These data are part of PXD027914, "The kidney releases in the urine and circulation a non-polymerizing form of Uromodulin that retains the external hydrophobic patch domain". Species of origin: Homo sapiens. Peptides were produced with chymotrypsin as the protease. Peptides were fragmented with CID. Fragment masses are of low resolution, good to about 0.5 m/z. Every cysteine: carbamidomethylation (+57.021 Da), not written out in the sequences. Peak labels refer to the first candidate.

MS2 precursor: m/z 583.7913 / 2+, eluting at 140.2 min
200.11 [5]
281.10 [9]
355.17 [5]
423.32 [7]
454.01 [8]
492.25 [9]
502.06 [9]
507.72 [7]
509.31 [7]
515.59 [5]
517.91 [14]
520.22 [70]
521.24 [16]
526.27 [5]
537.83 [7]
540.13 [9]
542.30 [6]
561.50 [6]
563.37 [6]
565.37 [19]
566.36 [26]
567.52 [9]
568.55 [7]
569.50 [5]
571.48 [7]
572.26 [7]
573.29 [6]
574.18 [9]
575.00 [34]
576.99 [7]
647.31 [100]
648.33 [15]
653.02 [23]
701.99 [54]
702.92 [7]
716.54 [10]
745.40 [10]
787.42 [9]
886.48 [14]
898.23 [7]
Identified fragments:
mz,ion
281.10,y2
647.31,y6
520.22,b5
787.42,b8
886.48,b9
492.25,a5
575.00,precursor-H2O++
521.24,b5 isotope
648.33,y6 isotope
Possible peptides:
1. DFTGVPAVVDF - 75%
Precursor neutral mass: 1165.568 Da